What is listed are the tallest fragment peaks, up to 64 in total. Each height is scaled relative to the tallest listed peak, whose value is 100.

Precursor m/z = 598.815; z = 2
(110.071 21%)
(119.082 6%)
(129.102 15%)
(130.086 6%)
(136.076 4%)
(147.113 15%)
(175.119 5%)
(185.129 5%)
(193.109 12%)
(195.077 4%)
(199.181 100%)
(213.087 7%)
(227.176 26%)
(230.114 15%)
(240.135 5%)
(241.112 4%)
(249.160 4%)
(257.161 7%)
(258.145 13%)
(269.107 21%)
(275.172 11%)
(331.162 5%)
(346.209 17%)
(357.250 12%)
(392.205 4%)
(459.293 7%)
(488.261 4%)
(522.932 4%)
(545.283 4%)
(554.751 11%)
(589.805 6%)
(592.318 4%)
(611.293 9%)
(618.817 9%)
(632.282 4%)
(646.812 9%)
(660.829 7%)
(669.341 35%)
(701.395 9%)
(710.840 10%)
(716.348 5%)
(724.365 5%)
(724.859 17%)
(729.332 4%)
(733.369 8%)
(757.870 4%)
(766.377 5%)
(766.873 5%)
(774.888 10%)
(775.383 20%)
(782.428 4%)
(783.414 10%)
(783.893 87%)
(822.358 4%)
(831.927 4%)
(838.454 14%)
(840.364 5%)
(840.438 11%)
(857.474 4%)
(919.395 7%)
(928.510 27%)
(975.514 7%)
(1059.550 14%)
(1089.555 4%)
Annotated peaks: y9 928.510, imm H 110.071, b2 269.107, y1-H2O 129.102, y1 147.113, y10 1059.550, y3 357.250, y1-NH3 130.086, precursor-H2O++ 589.805, b8 840.364, a2 241.112, b8-H2O 822.358, y8 857.474, y5-H2O++ 249.160
Candidates:
  HMAEVNASPLK (0.90)
Elemental formula: C51H85N15O16S | Theoretical neutral mass: 1195.6019 Da | Bond coverage: 5 of 10 | Observed mass: 1195.615 Da

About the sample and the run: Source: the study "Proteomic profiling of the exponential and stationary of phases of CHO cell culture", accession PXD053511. Species of origin: Cricetulus griseus. The sample: strain: CHO-K1GS (non-antibody producing); material: cell pellet; medium: CD FortiCHO with 4 mM L-glutamine; treatment: cycloheximide before harvest; dose: 100 µg/ml for 5 min; time: 96 h (exponential phase). Proteins were cut into peptides with trypsin. Acquisition details: instrument Orbitrap Eclipse, fragmentation HCD.